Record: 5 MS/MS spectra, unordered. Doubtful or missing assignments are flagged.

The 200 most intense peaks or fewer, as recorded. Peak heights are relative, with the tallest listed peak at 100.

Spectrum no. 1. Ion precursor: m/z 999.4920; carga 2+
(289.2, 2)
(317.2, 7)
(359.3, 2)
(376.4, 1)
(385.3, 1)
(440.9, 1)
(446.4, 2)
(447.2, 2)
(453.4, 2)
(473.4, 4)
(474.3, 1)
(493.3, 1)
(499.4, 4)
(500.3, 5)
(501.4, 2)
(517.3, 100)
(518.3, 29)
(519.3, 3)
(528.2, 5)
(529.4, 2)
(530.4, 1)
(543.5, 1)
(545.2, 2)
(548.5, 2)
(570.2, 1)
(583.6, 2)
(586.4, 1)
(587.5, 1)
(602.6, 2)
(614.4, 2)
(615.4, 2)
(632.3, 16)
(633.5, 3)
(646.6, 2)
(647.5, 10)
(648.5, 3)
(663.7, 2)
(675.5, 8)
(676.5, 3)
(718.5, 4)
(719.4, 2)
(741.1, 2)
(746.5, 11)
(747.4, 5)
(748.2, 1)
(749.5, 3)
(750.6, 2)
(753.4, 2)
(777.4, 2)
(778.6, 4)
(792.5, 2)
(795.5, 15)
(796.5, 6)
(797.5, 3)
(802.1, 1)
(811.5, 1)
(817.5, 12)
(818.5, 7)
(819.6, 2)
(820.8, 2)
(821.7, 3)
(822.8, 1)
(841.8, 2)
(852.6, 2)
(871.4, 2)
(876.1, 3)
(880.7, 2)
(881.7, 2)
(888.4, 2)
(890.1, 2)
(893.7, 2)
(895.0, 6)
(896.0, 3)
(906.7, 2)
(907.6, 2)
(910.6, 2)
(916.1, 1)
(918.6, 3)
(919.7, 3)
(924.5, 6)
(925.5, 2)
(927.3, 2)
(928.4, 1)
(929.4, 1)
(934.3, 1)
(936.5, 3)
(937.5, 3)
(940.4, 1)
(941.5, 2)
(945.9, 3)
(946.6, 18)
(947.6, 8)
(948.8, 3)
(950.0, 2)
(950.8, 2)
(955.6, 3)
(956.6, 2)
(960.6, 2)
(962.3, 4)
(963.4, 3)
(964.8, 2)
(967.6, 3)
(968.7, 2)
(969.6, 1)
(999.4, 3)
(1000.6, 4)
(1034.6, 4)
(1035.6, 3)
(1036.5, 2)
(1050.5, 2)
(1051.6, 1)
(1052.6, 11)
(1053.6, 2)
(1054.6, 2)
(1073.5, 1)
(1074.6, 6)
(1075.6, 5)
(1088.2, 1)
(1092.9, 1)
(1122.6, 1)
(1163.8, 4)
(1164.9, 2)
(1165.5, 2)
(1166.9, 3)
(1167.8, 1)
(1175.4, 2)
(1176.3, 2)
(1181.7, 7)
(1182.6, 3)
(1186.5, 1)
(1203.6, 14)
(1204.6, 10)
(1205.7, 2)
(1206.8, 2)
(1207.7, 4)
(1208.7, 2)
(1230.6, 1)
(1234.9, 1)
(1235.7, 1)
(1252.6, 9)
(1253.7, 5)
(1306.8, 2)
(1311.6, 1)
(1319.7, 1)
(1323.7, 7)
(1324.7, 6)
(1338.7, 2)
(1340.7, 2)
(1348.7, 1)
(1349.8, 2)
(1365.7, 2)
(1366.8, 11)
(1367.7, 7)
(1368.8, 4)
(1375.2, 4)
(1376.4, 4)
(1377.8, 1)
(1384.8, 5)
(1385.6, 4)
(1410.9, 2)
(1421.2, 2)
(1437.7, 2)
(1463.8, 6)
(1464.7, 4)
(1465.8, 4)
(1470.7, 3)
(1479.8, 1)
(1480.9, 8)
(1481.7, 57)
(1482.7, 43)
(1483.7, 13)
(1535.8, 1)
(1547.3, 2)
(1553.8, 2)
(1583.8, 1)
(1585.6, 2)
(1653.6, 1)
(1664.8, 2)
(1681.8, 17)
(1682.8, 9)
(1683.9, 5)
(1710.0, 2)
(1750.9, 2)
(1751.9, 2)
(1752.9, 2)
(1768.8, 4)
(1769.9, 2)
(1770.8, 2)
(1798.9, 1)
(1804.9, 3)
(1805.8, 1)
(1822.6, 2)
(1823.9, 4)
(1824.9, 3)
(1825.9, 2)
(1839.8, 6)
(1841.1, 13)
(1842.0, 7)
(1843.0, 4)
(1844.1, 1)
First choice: [TMT6plex]-SPNFAAEQEYN[Deamidated]ATVAR, probability 99%
Bond coverage: 11 of 15; Order not fixed by the main ion series: P2-N3, A12-A15
Marked peaks:
ion	m/z
b1	317.2
y5-H2O	499.4
y5	517.3
y5 iso1	518.3
y6-H2O	614.4
y6-NH3	615.4
y6	632.3
a4	647.5
b4	675.5
b4 iso1	676.5
a5	718.5
b5	746.5
b5 iso1	747.4
y7-H2O	777.4
y7	795.5
y7 iso1	796.5
b6	817.5
b6 iso1	818.5
a7	918.6
y8	924.5
y8 iso1	925.5
b7	946.6
b7 iso1	947.6
y9-H2O	1034.6
y9	1052.6
y9 iso1	1053.6
b8	1074.6
b8 iso1	1075.6
y10	1181.7
y10 iso1	1182.6
b9	1203.6
b9 iso1	1204.6
y11	1252.6
y11 iso1	1253.7
y12	1323.7
y12 iso1	1324.7
a10	1338.7
b10	1366.8
b10 iso1	1367.7
b11-H2O	1463.8
y13	1470.7
b11	1481.7
b11 iso1	1482.7
y15	1681.8
y15 iso1	1682.8
b15	1823.9
b15 iso1	1824.9

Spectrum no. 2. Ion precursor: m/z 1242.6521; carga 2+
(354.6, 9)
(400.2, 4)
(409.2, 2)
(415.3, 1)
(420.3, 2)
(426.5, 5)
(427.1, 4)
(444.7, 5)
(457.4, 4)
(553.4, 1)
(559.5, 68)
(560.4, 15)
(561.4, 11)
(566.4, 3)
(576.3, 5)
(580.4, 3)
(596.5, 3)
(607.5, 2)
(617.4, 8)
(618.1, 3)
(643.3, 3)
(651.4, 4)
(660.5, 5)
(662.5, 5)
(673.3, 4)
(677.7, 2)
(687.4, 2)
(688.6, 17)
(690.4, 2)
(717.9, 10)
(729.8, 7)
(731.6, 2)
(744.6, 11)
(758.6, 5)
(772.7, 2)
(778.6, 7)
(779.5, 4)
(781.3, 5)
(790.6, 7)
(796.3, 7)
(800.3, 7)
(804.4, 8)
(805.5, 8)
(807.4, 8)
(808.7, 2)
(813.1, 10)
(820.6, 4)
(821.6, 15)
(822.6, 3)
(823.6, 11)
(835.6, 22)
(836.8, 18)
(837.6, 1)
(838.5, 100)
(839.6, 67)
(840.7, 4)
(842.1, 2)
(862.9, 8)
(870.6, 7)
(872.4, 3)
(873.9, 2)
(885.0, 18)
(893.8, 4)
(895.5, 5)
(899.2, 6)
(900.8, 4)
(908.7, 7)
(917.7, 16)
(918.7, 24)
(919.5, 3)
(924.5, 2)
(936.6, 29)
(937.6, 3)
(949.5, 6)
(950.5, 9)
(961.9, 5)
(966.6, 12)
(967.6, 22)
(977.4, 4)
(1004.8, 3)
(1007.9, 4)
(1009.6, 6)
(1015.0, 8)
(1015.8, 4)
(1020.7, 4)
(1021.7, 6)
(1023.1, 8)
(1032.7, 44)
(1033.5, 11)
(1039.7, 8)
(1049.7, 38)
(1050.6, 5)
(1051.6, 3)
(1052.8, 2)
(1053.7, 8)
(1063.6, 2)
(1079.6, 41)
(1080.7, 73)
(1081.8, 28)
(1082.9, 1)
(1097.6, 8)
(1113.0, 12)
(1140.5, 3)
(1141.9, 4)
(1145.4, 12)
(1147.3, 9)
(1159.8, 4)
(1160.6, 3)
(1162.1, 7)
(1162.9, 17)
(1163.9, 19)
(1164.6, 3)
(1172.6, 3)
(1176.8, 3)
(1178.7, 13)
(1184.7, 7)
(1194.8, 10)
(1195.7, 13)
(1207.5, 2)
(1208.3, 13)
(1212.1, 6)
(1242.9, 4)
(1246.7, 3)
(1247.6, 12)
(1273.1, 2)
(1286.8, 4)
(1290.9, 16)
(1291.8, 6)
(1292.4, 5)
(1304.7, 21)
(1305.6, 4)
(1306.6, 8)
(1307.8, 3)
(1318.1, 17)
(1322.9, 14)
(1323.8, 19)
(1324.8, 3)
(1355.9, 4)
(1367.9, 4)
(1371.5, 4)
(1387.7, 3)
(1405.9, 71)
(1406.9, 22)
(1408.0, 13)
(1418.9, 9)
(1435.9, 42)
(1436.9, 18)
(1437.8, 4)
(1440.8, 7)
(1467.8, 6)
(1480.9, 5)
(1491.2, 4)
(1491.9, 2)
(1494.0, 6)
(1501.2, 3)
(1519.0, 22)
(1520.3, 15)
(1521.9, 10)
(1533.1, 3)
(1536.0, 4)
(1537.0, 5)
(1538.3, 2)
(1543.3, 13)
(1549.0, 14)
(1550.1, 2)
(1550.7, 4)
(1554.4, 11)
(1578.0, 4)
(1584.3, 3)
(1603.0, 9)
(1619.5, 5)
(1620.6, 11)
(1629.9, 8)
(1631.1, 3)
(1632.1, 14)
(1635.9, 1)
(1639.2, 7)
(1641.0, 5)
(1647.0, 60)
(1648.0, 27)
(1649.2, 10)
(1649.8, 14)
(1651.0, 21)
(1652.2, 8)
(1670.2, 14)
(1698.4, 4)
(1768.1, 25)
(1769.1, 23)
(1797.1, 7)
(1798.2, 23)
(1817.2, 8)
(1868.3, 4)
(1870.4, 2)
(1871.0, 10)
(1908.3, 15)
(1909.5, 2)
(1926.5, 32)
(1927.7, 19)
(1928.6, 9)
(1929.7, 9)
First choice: [TMT6plex]-TLDEFTIIQN[Deamidated]LQPQYQFR, probability 98%
Bond coverage: 10 of 17; Order not fixed by the main ion series: T1-D3, P13-R18
Marked peaks:
ion	m/z
b2-H2O	426.5
b3	559.5
b3 iso1	560.4
y4-NH3	596.5
a4	660.5
b4	688.6
y6-NH3	821.6
y6-NH3 iso1	822.6
b5	835.6
y6	838.5
y6 iso1	839.6
b6-H2O	918.7
b6	936.6
b6 iso1	937.6
y7-NH3	949.5
y7	966.6
a7	1021.7
b7	1049.7
b7 iso1	1050.6
y8	1079.6
b8	1162.9
y9	1194.8
b9	1290.9
b9 iso1	1291.8
y10	1322.9
b10	1405.9
b10 iso1	1406.9
y11	1435.9
y11 iso1	1436.9
b11	1519.0
y12	1549.0
y12 iso1	1550.1
b12-NH3	1629.9
b12	1647.0
b12 iso1	1648.0
y13	1649.8
y14	1797.1

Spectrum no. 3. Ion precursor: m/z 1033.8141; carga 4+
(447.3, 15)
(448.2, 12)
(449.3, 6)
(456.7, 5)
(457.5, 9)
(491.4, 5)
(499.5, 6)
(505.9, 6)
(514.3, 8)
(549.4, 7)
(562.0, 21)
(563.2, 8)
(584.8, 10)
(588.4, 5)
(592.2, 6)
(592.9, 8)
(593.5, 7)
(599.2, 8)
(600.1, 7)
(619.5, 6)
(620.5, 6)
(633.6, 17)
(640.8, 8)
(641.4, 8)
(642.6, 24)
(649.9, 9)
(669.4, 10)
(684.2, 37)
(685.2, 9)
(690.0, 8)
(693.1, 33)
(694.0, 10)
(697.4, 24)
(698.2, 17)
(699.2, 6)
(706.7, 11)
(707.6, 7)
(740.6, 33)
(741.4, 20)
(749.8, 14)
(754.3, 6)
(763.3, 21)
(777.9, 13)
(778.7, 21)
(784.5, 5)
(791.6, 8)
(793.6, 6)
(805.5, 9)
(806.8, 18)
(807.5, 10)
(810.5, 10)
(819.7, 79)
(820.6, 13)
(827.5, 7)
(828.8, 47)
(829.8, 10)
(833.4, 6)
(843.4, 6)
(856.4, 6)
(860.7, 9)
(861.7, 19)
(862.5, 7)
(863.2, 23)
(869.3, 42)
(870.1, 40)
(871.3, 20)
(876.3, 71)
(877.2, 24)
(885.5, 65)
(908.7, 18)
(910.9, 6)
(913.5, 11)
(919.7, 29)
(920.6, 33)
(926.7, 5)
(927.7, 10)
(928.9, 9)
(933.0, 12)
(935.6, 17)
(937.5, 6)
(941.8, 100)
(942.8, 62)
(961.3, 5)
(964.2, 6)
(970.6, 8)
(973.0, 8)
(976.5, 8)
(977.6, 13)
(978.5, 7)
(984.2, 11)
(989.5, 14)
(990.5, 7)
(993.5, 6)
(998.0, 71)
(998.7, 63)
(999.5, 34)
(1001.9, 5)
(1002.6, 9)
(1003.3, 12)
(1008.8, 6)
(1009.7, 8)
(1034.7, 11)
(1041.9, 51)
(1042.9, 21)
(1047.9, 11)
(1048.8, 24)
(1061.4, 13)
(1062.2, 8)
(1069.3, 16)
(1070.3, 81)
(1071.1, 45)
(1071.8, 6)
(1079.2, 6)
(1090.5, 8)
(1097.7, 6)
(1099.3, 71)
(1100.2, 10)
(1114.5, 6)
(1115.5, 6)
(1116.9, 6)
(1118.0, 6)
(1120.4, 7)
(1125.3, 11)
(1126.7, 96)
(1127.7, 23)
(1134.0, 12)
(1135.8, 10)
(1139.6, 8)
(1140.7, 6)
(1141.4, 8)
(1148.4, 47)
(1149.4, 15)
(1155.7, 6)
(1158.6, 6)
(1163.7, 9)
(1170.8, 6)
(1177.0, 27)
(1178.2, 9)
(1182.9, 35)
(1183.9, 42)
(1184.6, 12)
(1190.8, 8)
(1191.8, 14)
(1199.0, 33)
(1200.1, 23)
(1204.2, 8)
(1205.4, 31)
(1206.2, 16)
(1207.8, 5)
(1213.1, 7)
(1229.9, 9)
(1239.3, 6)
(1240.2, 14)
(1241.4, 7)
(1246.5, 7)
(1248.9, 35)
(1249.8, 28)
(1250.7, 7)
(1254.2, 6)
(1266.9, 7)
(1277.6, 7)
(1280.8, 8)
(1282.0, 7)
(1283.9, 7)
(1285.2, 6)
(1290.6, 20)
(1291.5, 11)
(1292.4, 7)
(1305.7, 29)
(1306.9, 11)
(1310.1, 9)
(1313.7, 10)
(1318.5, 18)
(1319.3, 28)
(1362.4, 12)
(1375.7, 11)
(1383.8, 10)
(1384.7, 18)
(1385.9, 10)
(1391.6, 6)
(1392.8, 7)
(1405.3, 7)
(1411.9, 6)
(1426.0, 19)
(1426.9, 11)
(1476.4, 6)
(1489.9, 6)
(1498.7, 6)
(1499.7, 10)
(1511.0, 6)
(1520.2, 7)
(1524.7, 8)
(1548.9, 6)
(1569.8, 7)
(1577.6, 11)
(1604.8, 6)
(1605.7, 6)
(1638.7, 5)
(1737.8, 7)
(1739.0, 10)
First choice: [TMT6plex]-EGHGLGSLGK[TMT6plex]GIREPVSVGTPSEGEGLGADGQEHK[TMT6plex] with an M+3 precursor, probability 65% / [TMT6plex]-EGHGLGSLGK[TMT6plex]GIREPVSVGTPSEGEGLGADGQ[Deamidated]EHK[TMT6plex] with an M+2 precursor, probability 25%
Marked peaks (top candidate):
ion	m/z
y3	642.6
y5	827.5
b18(2+)	1116.9
y9	1183.9
y22(2+)	1205.4

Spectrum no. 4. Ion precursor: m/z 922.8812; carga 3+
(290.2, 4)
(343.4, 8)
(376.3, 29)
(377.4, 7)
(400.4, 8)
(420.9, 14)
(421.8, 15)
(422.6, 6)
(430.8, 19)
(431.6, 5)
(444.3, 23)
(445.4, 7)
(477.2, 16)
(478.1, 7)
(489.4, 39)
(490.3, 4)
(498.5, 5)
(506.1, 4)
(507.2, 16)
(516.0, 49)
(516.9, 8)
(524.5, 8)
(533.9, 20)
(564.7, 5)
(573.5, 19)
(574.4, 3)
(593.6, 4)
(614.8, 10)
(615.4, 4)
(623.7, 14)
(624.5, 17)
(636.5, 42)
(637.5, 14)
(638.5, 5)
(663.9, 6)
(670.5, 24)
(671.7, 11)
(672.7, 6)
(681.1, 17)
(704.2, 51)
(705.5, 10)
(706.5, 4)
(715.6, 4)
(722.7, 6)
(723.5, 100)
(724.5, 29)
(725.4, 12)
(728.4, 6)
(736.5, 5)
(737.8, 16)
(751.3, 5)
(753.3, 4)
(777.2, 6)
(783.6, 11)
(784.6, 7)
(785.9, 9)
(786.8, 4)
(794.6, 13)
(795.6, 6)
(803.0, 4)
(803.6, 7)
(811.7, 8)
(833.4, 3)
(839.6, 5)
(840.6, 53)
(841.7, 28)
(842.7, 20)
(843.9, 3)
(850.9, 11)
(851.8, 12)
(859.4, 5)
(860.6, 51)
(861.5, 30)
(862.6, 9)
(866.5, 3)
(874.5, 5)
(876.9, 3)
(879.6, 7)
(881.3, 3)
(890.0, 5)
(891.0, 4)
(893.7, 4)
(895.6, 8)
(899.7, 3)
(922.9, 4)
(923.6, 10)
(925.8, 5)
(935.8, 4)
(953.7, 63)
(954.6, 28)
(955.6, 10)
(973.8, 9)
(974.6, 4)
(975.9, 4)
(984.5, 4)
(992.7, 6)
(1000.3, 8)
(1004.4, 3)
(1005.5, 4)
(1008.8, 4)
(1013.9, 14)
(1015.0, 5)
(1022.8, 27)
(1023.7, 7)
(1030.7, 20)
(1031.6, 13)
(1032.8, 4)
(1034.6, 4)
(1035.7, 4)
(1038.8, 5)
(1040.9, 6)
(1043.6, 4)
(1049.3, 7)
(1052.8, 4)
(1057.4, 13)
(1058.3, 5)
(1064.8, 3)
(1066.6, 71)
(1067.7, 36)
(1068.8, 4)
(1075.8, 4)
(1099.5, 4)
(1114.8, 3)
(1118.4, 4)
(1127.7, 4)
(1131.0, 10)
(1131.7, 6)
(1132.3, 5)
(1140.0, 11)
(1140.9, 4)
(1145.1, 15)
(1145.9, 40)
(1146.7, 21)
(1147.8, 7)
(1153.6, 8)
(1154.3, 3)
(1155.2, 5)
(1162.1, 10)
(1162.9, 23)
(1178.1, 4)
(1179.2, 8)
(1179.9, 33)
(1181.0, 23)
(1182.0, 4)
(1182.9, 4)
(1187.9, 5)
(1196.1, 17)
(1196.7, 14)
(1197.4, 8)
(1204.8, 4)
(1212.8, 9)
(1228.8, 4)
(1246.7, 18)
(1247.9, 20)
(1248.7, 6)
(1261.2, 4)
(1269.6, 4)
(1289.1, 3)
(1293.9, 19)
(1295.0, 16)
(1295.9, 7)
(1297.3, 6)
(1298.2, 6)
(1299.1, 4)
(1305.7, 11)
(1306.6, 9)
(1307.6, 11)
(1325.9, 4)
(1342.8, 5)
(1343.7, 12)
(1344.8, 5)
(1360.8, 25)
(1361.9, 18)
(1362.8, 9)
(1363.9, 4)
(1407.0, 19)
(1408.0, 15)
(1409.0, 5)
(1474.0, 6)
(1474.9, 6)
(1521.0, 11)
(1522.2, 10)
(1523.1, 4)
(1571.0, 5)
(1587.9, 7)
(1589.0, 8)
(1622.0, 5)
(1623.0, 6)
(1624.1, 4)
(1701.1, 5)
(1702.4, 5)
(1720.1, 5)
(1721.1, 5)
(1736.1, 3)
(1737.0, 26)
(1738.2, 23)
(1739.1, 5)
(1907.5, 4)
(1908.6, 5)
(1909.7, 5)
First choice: [TMT6plex]-LTPELGLILNLNTN[Deamidated]GLHSFLK[TMT6plex], probability 98%
Bond coverage: 19 of 20; Order not fixed by the main ion series: P3-E4
Marked peaks:
ion	m/z
b1	343.4
y1	376.3
y1 iso1	377.4
y5(2+)	430.8
b2	444.3
b2 iso1	445.4
y2	489.4
y2 iso1	490.3
y7(2+)	516.0
y8(2+)	573.5
y3	636.5
y3 iso1	637.5
b4	670.5
b4 iso1	671.7
y10(2+)	681.1
b11(2+)	704.2
y4-H2O	705.5
y4	723.5
y4 iso1	724.5
y11(2+)	737.8
b5	783.6
b5 iso1	784.6
y12(2+)	794.6
b13(2+)	811.7
b6	840.6
b6 iso1	841.7
y13(2+)	850.9
y5	860.6
y5 iso1	861.5
b7	953.7
b7 iso1	954.6
y6	973.8
y6 iso1	974.6
y16(2+)	992.7
b17(2+)	1022.8
y7	1030.7
y7 iso1	1031.6
b18(2+) or b8	1066.6
y8-H2O	1127.7
b19(2+)	1140.0
y8	1145.9
y8 iso1	1146.7
y19(2+)	1162.1
b9	1179.9
b9 iso1	1181.0
b20(2+)	1196.1
y20(2+)	1212.8
y9-H2O	1228.8
y9	1246.7
b10	1293.9
b10 iso1	1295.0
y10	1360.8
y10 iso1	1361.9
b11	1407.0
b11 iso1	1408.0
b12	1521.0
b12 iso1	1522.2
y12	1587.9
y12 iso1	1589.0
b13	1622.0
b13 iso1	1623.0
y13	1701.1
b14	1737.0
b14 iso1	1738.2

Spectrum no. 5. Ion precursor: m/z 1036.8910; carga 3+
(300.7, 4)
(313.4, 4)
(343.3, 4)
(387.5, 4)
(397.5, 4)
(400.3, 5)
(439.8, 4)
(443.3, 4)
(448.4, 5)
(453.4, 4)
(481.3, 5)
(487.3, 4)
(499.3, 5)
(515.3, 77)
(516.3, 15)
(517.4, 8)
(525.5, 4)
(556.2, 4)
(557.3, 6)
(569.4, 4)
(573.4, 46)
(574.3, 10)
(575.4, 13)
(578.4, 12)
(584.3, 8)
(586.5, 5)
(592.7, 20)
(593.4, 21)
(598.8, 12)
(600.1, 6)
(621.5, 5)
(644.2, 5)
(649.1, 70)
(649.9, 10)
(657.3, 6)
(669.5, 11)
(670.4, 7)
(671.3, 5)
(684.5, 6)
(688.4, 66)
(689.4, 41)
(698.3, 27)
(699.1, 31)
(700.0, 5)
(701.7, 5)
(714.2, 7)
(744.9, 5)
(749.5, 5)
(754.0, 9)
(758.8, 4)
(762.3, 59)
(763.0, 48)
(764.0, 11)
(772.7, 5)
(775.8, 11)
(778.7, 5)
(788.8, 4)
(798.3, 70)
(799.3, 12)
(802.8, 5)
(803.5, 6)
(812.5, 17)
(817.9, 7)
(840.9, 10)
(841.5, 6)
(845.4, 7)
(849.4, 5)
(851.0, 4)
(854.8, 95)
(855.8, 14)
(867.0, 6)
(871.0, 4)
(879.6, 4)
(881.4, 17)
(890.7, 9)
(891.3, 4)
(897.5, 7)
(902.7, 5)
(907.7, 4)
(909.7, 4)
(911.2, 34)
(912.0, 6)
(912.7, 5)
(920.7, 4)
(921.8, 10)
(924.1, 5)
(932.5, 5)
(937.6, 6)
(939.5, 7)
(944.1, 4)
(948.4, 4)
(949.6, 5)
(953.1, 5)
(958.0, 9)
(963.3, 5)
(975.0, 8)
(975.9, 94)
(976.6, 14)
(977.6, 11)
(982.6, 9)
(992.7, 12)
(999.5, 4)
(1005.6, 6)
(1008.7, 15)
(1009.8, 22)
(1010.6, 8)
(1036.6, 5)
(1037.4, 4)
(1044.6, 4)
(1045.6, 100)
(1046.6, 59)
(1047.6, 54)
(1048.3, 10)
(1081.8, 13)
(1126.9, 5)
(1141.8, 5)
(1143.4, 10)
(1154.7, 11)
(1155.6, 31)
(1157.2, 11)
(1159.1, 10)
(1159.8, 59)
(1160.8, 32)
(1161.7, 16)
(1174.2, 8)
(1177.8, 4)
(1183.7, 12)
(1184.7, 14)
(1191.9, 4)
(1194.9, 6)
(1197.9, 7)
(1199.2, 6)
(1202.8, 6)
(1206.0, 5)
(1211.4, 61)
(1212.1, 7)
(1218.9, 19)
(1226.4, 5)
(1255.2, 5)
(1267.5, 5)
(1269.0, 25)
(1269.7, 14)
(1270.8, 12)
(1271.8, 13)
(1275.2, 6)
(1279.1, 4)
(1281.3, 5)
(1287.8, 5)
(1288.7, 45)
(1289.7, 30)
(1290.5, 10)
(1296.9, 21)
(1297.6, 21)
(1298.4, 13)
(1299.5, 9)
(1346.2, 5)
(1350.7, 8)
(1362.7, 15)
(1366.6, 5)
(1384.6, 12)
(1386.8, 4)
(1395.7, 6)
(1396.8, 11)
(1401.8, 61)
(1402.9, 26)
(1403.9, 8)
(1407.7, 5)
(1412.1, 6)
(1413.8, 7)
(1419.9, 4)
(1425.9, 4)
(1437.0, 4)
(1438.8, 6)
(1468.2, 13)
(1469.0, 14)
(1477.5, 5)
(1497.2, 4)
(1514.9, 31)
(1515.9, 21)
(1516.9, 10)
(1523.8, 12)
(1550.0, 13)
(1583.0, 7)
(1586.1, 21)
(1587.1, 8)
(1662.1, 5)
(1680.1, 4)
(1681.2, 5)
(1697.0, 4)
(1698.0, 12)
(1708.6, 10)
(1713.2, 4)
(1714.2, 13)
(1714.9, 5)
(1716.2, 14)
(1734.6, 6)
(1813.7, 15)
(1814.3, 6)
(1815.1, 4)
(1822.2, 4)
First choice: [TMT6plex]-LGDPAEYAHLVQAIIENPFLN[Deamidated]GEVIR, probability 99%
Bond coverage: 15 of 25; Order not fixed by the main ion series: P4-E6, Y7-H9, V11-Q12, P18-F19, G22-R26
Marked peaks:
ion	m/z
b1	343.3
b2	400.3
a3	487.3
b3	515.3
y5	573.4
y5 iso1	574.3
b10(2+)	649.1
y6	688.4
b12(2+)	762.3
b13(2+)	798.3
b6	812.5
b14(2+)	854.8
b15(2+)	911.2
b16(2+)	975.9
y9	1045.6
b19(2+)	1154.7
y10	1159.8
y10 iso1	1160.8
b9	1183.7
b20(2+)	1211.4
b21(2+)	1269.0
y11	1288.7
y11 iso1	1289.7
b10	1296.9
y23(2+) or b22(2+)	1297.6
y12	1401.8
y12 iso1	1402.9
y13	1514.9
y13 iso1	1515.9
b12	1523.8
y14	1586.1
y14 iso1	1587.1

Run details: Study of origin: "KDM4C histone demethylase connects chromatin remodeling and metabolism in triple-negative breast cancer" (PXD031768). Organism of origin: Homo sapiens. The study asks how the histone demethylase KDM4C drives growth of KDM4C-amplified basal/triple-negative breast cancer, linking histone H3 tail clipping by cathepsin L to redox metabolism. Recorded for this sample: extract: KDM4C chromatin immunoprecipitation (RIME). Proteins were subjected to digestion with trypsin. Fragmentation by CID; spectra measured on LTQ Orbitrap Velos. MS2 resolution: low (0.5 m/z tolerance).